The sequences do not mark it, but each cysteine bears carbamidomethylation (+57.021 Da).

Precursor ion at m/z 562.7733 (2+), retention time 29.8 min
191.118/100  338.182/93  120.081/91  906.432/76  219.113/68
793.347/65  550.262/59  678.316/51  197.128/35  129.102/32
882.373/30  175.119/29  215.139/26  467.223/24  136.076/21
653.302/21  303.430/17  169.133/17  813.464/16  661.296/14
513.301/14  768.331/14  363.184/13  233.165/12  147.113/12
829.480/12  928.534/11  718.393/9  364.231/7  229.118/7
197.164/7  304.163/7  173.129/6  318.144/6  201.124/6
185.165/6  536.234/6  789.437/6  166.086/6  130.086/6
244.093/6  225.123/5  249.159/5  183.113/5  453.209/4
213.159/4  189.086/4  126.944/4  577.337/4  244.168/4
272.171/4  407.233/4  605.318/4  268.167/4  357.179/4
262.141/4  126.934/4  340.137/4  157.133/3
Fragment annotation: 175.119: y1 +R | 338.182: y2 +Y | 453.209: y3 +D | 550.262: y4 +P | 678.316: y5 +Q | 793.347: y6 +D | 906.432: y7 +L | 219.113: b2 +AF | 661.296: y5-NH3 | 191.118: a2 | 201.124: internal LD-CO | 229.118: internal LD | 244.093: internal DQ | 357.179: internal LDQ | 120.081: immonium F | 136.076: immonium Y
Peptide: AFLDQPDYR [0.99]
Modifications: none
Chemical formula: C51H73N13O16
Theoretical neutral mass: 1123.5298 Da
Intensity explained: 61%
From protein: Stress-induced-phosphoprotein 1 (STIP1, A0A2B4SGF0)
Position in protein: 149-157
Organism: Stylophora pistillata
Observed mass: 1123.532 Da
Stretches of unproven order: A1-F2

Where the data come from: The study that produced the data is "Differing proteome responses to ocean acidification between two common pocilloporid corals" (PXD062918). The biological source of the sample is Stylophora pistillata. The peptides come from proteins digested with trypsin. Fragmentation mode: HCD.